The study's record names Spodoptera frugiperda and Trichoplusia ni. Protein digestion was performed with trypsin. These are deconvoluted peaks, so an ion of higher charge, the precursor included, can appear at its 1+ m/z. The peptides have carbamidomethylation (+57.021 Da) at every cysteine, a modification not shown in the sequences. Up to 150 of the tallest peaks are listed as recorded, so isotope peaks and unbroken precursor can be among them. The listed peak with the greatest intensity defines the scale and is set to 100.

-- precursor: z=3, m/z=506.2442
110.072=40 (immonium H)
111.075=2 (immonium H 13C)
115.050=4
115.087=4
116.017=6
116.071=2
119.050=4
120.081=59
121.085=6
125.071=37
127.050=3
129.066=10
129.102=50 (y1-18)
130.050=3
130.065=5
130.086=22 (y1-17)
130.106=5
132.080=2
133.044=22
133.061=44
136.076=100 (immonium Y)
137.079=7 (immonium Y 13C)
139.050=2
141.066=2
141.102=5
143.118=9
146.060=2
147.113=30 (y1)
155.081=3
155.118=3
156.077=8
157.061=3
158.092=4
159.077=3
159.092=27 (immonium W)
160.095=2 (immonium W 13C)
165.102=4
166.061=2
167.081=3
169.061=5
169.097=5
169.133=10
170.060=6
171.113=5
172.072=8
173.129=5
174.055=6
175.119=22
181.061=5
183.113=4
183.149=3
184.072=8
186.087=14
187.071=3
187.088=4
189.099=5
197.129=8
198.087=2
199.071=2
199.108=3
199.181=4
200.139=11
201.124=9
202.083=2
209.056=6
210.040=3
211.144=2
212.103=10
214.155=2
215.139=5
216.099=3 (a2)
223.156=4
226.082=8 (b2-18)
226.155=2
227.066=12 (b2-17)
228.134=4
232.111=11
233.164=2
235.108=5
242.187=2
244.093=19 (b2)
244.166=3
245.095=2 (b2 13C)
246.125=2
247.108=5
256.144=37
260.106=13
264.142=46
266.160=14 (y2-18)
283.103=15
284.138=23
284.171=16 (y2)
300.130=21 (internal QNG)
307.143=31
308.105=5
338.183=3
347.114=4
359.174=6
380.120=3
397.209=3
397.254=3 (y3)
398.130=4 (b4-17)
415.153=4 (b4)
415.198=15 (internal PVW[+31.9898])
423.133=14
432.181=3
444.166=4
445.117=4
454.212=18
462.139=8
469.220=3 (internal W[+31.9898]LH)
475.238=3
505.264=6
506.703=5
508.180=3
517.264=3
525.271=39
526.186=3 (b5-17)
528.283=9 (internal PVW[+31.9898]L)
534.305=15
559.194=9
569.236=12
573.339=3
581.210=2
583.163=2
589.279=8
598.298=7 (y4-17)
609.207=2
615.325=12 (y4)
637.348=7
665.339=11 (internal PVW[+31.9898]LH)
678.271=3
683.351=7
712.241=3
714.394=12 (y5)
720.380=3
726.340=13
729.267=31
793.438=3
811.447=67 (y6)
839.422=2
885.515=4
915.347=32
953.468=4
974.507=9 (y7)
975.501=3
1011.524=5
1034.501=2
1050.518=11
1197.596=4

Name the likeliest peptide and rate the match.
DQNGQYPVW[+31.9898]LHK - high